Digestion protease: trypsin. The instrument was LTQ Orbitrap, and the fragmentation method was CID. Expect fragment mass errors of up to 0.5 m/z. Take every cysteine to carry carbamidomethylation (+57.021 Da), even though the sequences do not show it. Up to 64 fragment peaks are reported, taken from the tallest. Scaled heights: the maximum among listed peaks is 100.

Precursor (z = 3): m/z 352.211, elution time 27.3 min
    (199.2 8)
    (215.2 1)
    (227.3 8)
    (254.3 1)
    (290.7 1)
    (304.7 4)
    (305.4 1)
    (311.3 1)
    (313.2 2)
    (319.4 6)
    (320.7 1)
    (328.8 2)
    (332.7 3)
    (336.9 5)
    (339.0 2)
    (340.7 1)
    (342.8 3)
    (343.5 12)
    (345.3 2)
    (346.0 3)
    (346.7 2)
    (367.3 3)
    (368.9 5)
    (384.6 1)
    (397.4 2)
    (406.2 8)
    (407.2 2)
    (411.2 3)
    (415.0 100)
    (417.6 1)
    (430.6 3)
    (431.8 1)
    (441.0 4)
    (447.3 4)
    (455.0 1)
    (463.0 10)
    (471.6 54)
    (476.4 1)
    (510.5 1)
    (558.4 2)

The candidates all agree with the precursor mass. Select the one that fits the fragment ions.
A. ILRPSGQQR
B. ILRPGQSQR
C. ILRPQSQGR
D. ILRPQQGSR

D, namely ILRPQQGSR. Totals of matched b and y ions: 5 for A, 5 for B, 7 for C and 10 for D.

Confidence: almost certain
Assigned peaks:
319.4  y(3)
447.3  y(4)
336.9  y(6)²⁺
415.0  y(7)²⁺
471.6  y(8)²⁺
227.3  b(2)
304.7  b(5)²⁺
368.9  b(6)²⁺
441.0  b(8)²⁺
199.2  a(2)
406.2  y(7)-H2O²⁺ or y(7)-NH3²⁺